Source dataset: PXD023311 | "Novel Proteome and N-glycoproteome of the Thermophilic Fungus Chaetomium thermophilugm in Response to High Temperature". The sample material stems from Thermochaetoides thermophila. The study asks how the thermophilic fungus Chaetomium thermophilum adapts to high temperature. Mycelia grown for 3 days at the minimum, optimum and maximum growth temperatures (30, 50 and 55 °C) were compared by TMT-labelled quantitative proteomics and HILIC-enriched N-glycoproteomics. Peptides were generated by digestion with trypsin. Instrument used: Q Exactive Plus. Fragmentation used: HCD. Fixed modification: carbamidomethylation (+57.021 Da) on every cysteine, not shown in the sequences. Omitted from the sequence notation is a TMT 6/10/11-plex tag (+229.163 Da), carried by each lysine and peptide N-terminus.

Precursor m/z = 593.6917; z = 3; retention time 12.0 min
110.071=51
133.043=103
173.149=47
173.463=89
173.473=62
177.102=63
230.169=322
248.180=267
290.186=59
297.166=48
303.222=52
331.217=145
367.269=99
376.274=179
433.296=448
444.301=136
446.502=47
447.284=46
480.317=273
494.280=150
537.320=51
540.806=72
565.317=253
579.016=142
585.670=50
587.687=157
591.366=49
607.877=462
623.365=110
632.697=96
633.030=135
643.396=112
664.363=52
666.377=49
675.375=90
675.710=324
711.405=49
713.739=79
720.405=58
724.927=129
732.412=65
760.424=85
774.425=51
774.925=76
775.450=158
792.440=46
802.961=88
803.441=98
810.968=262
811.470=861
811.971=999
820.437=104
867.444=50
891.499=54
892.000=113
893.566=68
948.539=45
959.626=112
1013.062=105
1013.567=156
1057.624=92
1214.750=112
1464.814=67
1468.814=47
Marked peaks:
y1 376.274
y2++ 367.269
y4 959.626
y4++ 480.317
y7 1214.750
y7++ 607.877
y8++ 643.396
y9++ 724.927
b1 331.217
b2 494.280
b3 565.317
b6 820.437
a1 303.222
a3 537.320
a6 792.440
parent-H2O+++ 587.687
intact tag 230.169
Putative IDs:
* TYAPGTPEKK - 99%
Modified residues: only the fixed ones | Precursor error: -0.8 ppm | Matched intensity: 30% | Cleavages seen: 6 of 9 | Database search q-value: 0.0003